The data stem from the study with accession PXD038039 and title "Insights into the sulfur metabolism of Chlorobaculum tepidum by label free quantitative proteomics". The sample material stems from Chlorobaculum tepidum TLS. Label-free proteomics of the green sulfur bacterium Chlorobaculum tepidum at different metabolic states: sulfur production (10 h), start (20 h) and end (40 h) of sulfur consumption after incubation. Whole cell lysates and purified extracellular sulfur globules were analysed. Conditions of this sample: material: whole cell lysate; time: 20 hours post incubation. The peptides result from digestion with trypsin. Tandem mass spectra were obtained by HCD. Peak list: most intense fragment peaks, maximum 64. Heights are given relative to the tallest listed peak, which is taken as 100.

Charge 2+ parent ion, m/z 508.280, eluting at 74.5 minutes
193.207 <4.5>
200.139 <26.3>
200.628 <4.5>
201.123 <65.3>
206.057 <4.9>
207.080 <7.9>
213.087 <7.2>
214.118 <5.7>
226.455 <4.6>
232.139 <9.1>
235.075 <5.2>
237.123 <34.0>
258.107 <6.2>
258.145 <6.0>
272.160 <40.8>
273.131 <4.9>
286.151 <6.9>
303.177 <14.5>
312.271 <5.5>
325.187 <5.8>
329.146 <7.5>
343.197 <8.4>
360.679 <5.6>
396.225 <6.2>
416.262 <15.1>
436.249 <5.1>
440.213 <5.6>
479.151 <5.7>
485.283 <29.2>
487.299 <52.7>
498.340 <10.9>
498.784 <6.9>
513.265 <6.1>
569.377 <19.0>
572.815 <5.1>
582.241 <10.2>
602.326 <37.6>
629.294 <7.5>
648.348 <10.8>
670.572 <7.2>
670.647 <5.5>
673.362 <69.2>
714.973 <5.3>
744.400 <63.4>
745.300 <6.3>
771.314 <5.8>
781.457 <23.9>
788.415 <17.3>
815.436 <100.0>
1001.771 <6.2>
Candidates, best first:
#1 SLAAADAIAGR (confident)
PTMs: none
Elemental formula: C42H74N14O15
Calculated monoisotopic mass: 1014.5458 Da
From protein: UDP-N-acetylmuramoyl-L-alanyl-D-glutamate--2,6-diaminopimelate ligase (murE, Q8KGC9)
Residues whose order the peaks leave open: S1-L2, G10-R11
Annotated peaks: 232.14: y(2), 303.18: y(3), 416.26: y(4), 487.30: y(5), 602.33: y(6), 673.36: y(7), 744.40: y(8), 815.44: y(9), 201.12: b(2), 272.16: b(3), 343.20: b(4), 286.15: y(3)-17, 325.19: b(4)-18, 396.23: b(5)-18, 214.12: AAA internal, 258.11: AAD internal, 329.15: AAAD internal